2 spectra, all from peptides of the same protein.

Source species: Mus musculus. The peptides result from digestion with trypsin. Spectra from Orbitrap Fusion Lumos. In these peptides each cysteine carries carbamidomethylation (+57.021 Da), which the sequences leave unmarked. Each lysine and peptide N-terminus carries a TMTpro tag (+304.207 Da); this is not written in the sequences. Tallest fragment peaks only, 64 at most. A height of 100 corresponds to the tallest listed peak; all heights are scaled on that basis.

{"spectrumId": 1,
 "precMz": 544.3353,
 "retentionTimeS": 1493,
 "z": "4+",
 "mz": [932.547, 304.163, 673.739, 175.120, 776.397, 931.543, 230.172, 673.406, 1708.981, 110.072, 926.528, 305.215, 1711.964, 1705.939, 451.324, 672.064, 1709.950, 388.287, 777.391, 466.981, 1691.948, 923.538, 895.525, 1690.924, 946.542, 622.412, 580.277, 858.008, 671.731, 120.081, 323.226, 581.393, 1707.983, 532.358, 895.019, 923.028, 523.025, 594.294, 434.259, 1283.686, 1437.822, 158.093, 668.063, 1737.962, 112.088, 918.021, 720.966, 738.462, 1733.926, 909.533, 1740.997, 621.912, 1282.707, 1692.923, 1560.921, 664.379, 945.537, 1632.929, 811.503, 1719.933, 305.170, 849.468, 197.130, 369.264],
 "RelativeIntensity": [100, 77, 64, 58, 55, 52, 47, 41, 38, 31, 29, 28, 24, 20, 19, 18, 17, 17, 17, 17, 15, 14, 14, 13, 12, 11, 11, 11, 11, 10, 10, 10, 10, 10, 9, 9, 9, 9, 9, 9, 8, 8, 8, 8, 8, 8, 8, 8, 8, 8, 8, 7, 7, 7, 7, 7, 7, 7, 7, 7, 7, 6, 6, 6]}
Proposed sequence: KTQKPVFEER - very strong, 99%
Fragment annotation: imm. R-NH3 = 112.09, imm. F = 120.08, y1-NH3 = 158.09, y1 = 175.12, y2 = 304.16, whole tag = 305.22, b1 2+ = 369.26, b4 3+ = 466.98, b6 3+ = 532.36, y4 = 580.28, y6 = 776.40, y9 = 1437.82

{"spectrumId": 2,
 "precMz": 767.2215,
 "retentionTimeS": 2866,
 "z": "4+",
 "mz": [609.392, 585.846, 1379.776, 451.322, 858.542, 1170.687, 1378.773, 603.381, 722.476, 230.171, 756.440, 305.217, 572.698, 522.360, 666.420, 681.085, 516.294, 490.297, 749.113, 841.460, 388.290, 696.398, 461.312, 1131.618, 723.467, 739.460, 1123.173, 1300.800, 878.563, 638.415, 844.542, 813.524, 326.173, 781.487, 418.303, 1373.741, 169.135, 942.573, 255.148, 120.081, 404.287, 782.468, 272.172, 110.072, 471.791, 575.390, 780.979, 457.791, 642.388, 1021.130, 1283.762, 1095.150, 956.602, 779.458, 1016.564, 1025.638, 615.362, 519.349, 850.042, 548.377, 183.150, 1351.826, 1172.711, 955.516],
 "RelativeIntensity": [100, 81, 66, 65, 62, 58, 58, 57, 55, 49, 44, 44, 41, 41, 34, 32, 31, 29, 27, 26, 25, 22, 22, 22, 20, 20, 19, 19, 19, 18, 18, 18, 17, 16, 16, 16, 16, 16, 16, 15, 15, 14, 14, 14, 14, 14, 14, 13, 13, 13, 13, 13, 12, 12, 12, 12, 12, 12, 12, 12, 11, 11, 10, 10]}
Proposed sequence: RPSSPLIDIKPVEFGVLSAK - very strong, 99%
Fragment annotation: imm. F = 120.08, whole tag = 305.22, int(PVE) = 326.17, y1 = 451.32, b6 2+ = 471.79, y2 = 522.36, b10 3+ = 572.70, b8 2+ = 585.85, y3 = 609.39, b9 2+ = 642.39, b13 3+ = 681.09, y4 = 722.48, b15 3+ = 749.11, b10 2+ = 858.54, y6 = 878.56, b6 = 942.57, b12 2+ = 956.60, b13 2+ = 1021.13, y7 = 1025.64, b15 2+ = 1123.17, b8 = 1170.69, b16 2+ = 1172.71, b9 = 1283.76
Another precursor seems to contribute: ANIPIMDTGENPEVPFPR, charge 3, m/z 767.74; its peaks: y2 = 272.17, b2 = 490.30, y4 = 516.29, b3 = 603.38, y5 = 615.36, b5 = 813.52, y7 = 841.46

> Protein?
Synaptotagmin-17 (Syt17, Q920M7).

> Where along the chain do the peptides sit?
RPSSPLIDIKPVEFGVLSAK (112-131), KTQKPVFEER (246-255).

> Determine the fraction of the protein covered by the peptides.
6%, that is 30 of 470 residues.